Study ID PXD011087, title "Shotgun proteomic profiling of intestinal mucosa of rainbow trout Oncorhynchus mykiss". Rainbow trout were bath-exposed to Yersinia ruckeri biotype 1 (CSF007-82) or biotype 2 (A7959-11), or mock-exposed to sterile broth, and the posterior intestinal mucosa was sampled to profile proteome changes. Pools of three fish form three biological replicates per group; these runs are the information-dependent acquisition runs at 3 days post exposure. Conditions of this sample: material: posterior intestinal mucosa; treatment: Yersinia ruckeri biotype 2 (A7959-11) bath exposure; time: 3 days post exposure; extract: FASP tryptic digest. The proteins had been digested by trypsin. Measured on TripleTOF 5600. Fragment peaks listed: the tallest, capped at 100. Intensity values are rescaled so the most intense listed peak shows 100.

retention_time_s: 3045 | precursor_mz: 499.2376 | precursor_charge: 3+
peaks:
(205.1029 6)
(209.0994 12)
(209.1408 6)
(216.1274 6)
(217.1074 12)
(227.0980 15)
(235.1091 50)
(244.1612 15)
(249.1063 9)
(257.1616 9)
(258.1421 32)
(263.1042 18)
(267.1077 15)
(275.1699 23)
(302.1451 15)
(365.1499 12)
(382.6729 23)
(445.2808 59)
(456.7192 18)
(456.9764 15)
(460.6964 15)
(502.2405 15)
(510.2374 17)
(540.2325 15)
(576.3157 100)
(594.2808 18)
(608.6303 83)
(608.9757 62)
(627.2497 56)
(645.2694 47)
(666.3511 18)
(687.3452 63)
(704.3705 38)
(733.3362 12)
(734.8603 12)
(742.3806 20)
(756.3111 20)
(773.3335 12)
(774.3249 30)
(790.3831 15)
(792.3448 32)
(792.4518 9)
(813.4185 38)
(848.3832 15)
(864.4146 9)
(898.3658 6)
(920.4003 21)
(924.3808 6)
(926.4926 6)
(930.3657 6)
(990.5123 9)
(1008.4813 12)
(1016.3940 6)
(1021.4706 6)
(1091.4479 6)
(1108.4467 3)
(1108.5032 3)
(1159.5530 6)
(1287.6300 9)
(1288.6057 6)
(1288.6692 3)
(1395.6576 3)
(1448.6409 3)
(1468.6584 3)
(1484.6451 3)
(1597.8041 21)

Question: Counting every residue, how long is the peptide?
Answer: Its length is 13 residues.

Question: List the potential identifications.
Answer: DFAHSSFQMGLQK, probability 0.99

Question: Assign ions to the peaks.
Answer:
b4-H2O^2+ 227.0980
a2 235.1091
y2-H2O 257.1616
y2-NH3 258.1421
b2 263.1042
y2 275.1699
y4 445.2808
b8^2+ 460.6964
y5 576.3157
b6-H2O 627.2497
b6 645.2694
y6-NH3 687.3452
y6 704.3705
b7-H2O 774.3249
b7 792.3448
b8 920.4003
y9-NH3 1008.4813
b10 1108.4467

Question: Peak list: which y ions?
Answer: y2, y4, y5 and y6.

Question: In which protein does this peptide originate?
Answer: Isocitrate dehydrogenase [NADP] (A0A8C7R947), residues 213 to 225 (shared; other genes: 6).

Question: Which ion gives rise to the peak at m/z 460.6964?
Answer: It is b8^2+ at m/z 460.6964: the first 8 residues (DFAHSSFQ), charge 2+.

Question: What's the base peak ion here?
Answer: m/z 576.3157 = y5; the last 5 residues (MGLQK), charge 1+.